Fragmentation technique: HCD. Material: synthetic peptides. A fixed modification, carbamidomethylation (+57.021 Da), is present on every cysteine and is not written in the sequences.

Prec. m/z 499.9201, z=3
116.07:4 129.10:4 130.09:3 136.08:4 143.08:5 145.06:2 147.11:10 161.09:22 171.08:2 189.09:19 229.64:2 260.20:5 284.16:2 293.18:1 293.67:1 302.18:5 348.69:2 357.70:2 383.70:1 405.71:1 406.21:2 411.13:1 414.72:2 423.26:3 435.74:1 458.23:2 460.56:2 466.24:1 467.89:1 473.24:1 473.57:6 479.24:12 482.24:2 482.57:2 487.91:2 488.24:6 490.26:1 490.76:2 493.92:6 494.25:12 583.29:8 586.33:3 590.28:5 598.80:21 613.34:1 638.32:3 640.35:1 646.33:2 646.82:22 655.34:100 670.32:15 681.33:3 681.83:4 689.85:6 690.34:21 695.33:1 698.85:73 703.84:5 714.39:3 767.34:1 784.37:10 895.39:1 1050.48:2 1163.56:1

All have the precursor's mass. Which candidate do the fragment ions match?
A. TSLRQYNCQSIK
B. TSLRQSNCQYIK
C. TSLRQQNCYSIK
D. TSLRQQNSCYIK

Select D (TSLRQQNSCYIK).

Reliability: 99%
Identified fragments: y_10^2 = 655.34, y_11^2 = 698.85, a_2 = 161.09, y_10-NH3^2 = 646.82, y_11-NH3^2 = 690.34, y_9^2 = 598.80, b_2 = 189.09, y_5 = 670.32, precursor-NH3^3 = 494.25, y_1 = 147.11, y_6 = 784.37, y_4 = 583.29, y_11-H2O^2 = 689.85, precursor-H2O^3 = 493.92, y_9-NH3^2 = 590.28, y_2 = 260.20, y_1-H2O = 129.10, imm. Y = 136.08, b_5 = 586.33, y_1-NH3 = 130.09, y_3 = 423.26, b_6 = 714.39, b_7^2 = 414.72, y_10-H2O^2 = 646.33, b_3-H2O = 284.16, b_6^2 = 357.70, b_6-H2O^2 = 348.69, b_2-H2O = 171.08, b_7-NH3^2 = 406.21, b_8^2 = 458.23, b_4^2 = 229.64, y_11^3 = 466.24, b_5^2 = 293.67, y_6-NH3 = 767.34, y_7-NH3 = 895.39, internal SCY = 411.13, b_7-H2O^2 = 405.71